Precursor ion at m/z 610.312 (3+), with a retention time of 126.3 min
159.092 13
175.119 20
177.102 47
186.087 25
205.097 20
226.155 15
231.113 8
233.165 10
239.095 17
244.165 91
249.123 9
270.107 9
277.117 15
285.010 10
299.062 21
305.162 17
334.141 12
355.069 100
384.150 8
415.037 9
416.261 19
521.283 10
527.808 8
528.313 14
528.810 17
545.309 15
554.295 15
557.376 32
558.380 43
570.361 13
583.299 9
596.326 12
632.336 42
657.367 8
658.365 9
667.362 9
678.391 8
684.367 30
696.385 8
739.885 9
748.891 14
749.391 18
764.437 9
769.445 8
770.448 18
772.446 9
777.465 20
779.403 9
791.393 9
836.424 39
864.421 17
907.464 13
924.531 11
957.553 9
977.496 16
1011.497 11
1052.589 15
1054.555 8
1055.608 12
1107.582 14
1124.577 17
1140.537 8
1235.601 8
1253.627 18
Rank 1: GAGFEFIDDIH[+57.0215]GGVIPK
Match confidence: very weak, 35%
Interpreted peaks:
159.092 13 none
175.119 20 none
177.102 47 none
186.087 25 b3
205.097 20 none
226.155 15 y2-H2O
231.113 8 none
233.165 10 none
239.095 17 none
244.165 91 y2
249.123 9 none
270.107 9 none
277.117 15 none
285.010 10 none
299.062 21 none
305.162 17 none
334.141 12 none
355.069 100 none
384.150 8 none
415.037 9 none
416.261 19 none
521.283 10 none
527.808 8 none
528.313 14 none
528.810 17 none
545.309 15 none
554.295 15 y10(2+)
557.376 32 none
558.380 43 none
570.361 13 y6
583.299 9 none
596.326 12 none
632.336 42 none
657.367 8 none
658.365 9 none
667.362 9 none
678.391 8 none
684.367 30 y12(2+)
696.385 8 none
739.885 9 y13-H2O(2+)
748.891 14 y13(2+)
749.391 18 y13(2+)+i
764.437 9 y7
769.445 8 none
770.448 18 none
772.446 9 none
777.465 20 none
779.403 9 none
791.393 9 none
836.424 39 none
864.421 17 none
907.464 13 none
924.531 11 none
957.553 9 none
977.496 16 none
1011.497 11 none
1052.589 15 none
1054.555 8 none
1055.608 12 none
1107.582 14 y10
1124.577 17 none
1140.537 8 none
1235.601 8 none
1253.627 18 none

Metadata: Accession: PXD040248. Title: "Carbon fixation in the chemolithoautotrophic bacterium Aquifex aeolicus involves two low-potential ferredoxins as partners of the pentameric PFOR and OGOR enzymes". The analysed material came from Aquifex aeolicus. Recorded for this sample: strain: VF5; material: cells; medium: SME mineral medium with H2/CO2 and thiosulfate; time: late exponential phase; extract: soluble fraction. enzyme=trypsin. Recorded with HCD fragmentation (instrument: Q Exactive).